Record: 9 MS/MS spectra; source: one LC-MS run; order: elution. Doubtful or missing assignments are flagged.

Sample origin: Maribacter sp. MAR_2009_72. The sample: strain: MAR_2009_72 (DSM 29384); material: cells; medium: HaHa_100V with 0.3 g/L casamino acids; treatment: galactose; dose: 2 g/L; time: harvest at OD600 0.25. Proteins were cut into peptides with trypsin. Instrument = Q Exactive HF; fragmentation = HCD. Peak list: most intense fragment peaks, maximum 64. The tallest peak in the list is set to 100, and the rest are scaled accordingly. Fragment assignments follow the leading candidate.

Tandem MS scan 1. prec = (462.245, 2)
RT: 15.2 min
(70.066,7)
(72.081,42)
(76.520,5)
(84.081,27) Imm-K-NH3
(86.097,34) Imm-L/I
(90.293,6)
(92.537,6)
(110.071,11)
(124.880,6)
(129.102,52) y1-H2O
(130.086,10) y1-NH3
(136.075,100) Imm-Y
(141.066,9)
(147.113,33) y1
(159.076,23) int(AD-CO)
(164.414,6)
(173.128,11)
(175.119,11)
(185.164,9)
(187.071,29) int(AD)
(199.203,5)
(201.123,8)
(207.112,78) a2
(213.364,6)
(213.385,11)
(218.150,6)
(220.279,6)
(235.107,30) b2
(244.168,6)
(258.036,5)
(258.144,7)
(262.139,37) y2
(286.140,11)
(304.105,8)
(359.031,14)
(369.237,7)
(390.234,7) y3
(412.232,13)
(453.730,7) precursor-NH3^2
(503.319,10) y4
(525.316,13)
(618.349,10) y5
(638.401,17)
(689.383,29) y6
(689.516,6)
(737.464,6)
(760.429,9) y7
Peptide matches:
#1 YAADIKDK - confident, 99%
Calculated mass: 922.4760 Da
Matched intensity: 65%
Backbone bonds with an ion: 7 of 7

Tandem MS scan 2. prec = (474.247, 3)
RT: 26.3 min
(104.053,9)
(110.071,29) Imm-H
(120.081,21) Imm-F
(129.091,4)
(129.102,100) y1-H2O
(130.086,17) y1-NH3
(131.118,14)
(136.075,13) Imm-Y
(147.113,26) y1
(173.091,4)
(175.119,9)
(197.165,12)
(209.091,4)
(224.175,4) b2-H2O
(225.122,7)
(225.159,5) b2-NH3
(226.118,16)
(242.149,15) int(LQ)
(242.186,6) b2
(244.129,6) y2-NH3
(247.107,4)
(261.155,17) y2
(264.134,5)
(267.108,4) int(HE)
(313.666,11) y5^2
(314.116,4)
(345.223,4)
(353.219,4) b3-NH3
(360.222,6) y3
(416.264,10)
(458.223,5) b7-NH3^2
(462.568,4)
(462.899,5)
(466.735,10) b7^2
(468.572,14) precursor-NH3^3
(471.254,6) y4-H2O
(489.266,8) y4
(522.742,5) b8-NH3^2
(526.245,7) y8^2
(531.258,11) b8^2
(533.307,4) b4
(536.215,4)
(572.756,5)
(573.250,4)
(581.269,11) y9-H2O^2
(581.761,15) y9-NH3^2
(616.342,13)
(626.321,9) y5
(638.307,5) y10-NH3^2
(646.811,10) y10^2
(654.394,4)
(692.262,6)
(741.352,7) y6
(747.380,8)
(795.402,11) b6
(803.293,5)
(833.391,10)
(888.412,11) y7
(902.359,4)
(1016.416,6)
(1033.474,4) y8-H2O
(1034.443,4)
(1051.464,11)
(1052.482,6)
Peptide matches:
#1 KLQYFDHEVNK - confident, 99%
Calculated mass: 1419.7147 Da
Matched intensity: 68%
Backbone bonds with an ion: 10 of 10

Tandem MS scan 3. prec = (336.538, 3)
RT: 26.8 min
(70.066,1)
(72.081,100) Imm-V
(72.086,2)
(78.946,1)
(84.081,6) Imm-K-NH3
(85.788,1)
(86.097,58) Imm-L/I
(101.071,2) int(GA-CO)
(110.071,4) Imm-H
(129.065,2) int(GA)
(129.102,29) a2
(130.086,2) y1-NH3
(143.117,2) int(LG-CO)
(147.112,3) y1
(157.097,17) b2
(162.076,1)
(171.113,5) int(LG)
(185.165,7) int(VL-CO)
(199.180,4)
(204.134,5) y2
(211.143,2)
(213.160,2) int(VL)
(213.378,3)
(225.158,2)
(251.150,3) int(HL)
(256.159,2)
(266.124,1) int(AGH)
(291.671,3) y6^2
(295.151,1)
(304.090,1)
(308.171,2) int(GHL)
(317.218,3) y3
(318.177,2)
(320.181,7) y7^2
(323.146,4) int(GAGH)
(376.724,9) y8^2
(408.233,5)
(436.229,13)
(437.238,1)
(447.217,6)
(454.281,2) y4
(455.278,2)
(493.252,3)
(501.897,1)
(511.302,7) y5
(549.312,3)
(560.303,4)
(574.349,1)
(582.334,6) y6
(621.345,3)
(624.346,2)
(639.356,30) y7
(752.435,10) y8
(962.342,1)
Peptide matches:
#1 VGVLGAGHLGK - confident, 99%
Calculated mass: 1006.5924 Da
Matched intensity: 82%
Backbone bonds with an ion: 9 of 10

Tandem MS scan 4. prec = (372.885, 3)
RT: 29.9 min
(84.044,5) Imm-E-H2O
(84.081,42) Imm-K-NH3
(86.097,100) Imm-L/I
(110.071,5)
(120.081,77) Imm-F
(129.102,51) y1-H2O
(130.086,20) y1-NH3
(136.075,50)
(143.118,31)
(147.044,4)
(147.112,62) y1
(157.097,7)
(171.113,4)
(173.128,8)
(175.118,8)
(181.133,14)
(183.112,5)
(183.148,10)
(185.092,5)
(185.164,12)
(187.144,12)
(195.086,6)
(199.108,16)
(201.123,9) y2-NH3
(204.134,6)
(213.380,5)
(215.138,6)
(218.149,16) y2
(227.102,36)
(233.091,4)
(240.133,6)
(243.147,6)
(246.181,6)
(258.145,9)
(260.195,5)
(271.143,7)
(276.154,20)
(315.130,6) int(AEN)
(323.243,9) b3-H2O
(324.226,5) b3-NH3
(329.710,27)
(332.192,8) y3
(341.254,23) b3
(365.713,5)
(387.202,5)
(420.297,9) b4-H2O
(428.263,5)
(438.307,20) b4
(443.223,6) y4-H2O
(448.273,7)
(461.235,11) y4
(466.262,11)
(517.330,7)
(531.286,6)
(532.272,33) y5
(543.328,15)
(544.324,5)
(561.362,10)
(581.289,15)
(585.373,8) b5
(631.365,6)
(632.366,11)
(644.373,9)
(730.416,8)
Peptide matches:
#1 KLVPFAENAK - confident, 99%
Calculated mass: 1115.6339 Da
Matched intensity: 53%
Backbone bonds with an ion: 7 of 9

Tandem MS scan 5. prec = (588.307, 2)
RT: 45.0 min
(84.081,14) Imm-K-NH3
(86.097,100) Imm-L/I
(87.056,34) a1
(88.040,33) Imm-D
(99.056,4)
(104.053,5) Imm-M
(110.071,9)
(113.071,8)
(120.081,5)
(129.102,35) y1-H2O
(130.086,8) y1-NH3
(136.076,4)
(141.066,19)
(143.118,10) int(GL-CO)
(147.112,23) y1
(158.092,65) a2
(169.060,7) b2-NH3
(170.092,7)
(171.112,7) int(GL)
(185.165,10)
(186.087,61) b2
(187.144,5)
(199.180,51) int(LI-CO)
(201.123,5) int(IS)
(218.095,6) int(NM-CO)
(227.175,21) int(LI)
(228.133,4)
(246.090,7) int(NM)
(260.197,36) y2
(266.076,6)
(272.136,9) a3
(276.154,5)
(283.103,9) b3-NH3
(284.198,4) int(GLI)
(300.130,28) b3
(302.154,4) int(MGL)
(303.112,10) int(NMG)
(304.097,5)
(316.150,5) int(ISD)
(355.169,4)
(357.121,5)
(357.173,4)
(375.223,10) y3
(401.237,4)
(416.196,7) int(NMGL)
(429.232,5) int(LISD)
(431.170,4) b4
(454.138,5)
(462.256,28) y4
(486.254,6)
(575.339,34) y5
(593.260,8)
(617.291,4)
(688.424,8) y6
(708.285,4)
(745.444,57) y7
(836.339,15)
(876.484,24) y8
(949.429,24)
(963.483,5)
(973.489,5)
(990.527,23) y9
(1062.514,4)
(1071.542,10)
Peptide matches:
#1 NANMGLISDIK - tentative, 50%
#2 NANMGIISDIK - tentative, 50%

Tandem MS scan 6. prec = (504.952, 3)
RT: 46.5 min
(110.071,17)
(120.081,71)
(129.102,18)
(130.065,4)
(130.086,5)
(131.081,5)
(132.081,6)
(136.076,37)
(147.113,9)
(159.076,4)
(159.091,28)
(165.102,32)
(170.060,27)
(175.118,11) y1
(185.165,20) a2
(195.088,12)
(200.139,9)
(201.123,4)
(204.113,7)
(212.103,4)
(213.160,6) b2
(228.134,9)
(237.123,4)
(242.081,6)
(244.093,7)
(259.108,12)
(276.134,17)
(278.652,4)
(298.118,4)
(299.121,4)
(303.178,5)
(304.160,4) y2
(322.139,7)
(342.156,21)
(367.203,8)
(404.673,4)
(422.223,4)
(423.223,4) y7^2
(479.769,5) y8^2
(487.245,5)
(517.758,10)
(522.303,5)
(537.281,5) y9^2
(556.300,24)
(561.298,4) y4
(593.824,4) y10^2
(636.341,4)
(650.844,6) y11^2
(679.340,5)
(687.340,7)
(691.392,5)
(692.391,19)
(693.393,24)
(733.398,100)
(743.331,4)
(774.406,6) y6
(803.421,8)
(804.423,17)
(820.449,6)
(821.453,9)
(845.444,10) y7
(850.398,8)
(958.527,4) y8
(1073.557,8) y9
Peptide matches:
#1 VLNLDLANVKEER - fairly confident, 90%
Calculated mass: 1511.8308 Da
Matched intensity: 12%
Backbone bonds with an ion: 9 of 12

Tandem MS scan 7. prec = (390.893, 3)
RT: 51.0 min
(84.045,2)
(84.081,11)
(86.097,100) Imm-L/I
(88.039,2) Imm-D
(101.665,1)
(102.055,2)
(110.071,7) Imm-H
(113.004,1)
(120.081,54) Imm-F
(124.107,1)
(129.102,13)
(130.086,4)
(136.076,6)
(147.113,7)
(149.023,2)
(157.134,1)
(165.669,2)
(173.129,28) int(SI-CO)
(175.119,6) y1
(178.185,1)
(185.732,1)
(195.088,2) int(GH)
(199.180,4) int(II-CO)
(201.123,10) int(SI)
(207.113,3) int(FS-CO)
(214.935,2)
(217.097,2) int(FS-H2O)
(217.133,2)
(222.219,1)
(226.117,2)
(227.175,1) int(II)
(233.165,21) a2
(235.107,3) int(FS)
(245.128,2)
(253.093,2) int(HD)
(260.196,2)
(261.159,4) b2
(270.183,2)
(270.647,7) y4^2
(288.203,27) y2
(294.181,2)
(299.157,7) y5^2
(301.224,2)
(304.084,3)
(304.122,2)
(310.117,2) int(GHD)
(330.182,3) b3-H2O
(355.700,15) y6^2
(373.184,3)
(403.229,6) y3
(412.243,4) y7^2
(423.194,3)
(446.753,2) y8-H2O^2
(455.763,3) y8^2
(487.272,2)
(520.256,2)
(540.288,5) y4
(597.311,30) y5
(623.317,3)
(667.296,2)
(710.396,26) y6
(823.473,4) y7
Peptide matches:
#1 LFSIIGHDLR - confident, 99%
Calculated mass: 1169.6557 Da
Matched intensity: 81%
Backbone bonds with an ion: 8 of 9

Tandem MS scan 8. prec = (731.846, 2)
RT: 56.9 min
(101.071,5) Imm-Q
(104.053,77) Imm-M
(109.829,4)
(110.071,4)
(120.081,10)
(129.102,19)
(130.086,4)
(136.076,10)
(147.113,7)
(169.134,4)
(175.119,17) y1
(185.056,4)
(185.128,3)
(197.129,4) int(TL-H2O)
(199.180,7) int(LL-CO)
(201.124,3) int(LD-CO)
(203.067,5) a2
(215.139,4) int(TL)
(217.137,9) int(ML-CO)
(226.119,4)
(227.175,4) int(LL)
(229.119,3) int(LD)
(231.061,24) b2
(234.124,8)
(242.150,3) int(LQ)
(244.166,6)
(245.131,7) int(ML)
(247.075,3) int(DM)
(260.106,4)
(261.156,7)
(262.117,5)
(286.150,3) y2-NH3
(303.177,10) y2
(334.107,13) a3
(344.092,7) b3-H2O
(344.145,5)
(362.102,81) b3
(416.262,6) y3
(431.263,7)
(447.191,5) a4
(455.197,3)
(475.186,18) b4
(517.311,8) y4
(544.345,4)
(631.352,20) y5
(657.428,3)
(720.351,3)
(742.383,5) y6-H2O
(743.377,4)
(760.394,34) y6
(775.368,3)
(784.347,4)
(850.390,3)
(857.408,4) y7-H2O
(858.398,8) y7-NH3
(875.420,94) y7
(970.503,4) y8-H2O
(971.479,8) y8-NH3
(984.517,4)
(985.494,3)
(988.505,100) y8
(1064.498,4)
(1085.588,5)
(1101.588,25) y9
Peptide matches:
#1 DDMLLDENTLQR - confident, 99%
Calculated mass: 1461.6770 Da
Matched intensity: 80%
Backbone bonds with an ion: 10 of 11

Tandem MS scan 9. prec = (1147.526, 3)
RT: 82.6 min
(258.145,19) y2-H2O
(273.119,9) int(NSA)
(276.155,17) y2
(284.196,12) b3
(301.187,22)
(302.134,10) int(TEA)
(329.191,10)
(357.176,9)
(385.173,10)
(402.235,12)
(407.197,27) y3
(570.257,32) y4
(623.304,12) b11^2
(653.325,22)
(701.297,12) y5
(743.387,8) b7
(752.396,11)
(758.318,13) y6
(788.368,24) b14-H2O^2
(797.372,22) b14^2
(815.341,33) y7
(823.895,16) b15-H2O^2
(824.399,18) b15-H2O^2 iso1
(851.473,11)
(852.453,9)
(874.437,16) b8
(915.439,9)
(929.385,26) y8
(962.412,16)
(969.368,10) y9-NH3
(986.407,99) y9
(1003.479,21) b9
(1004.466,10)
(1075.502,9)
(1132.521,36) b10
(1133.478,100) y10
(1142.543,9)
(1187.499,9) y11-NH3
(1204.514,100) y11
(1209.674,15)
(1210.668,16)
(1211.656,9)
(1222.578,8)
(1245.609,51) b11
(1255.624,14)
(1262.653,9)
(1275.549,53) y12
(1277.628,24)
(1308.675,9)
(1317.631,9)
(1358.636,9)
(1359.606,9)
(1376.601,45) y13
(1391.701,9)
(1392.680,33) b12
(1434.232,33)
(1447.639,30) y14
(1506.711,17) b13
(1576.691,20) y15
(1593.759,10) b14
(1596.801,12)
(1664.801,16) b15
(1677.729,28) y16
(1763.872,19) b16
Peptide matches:
#1 AVLSEDKMEELFNSAVTEATAAFGNGGMYMEK - confident, 99%
Calculated mass: 3439.5622 Da
Matched intensity: 74%
Backbone bonds with an ion: 25 of 31